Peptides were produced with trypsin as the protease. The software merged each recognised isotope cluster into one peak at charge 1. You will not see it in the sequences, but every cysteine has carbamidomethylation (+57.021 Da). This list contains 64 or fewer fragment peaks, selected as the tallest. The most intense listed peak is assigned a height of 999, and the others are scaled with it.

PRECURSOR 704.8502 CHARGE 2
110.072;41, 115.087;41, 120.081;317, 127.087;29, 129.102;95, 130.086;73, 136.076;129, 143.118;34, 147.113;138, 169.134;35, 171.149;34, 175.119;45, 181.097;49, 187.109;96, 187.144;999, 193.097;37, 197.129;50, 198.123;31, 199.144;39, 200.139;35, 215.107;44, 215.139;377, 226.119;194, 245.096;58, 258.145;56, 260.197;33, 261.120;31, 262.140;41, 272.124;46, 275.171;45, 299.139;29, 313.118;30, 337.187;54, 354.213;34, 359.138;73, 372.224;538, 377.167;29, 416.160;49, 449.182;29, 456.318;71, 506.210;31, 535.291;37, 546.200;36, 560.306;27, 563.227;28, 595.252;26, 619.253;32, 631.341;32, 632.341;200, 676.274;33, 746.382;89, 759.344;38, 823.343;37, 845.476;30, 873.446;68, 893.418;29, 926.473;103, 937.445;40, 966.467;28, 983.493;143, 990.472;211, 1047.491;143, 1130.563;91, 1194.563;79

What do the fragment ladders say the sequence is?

Precursor m/z = 704.8502, charge = 2+, neutral mass = 1407.686 Da.

y series from the C-terminal end, starting value H2O + H+ (19.018):
y1 147.113: +128.095 = K
y2 275.171: +128.058 = Q
y3 372.224: +97.053 = P
y4 535.291: +163.067 = Y
y5 632.341: +97.050 = P
y6 746.382: +114.041 = N
y7 893.418: +147.036 = M(+15.99)
y8 990.472: +97.054 = P
y9 1047.491: +57.019 = G
y10 1194.563: +147.072 = F
Intact peptide (MH+) less the final y ion: 214.13 = perhaps L/I + T (order unknown)

From these steps alone: [214.13 Da]FGPM[Oxidation]NPYPQK.

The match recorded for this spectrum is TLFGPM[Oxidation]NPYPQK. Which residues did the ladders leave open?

TL accounts for the 214.13 gap (calc. 214.132).
Peptide mass: 1407.686 Da (calculated).

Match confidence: almost certain, 99%
Identified fragments:
187.144 → a2
372.224 → y3
215.139 → b2
120.081 → imm(F)
990.472 → y8
632.341 → y5
226.119 → int. PQ
1047.491 → y9
983.493 → y9-64
147.113 → y1
136.076 → imm(Y)
926.473 → y8-64
129.102 → y1-18
1130.563 → y10-64
746.382 → y6
1194.563 → y10
130.086 → y1-17
359.138 → int. PM[Oxidation]N
245.096 → int. PM[Oxidation]
258.145 → y2-17
197.129 → b2-18
416.160 → int. GPM[Oxidation]N
275.171 → y2
759.344 → b7-18
535.291 → y4
354.213 → y3-18
619.253 → int. PM[Oxidation]NPY
198.123 → int. PQ-28
893.418 → y7
449.182 → int. FGPM[Oxidation]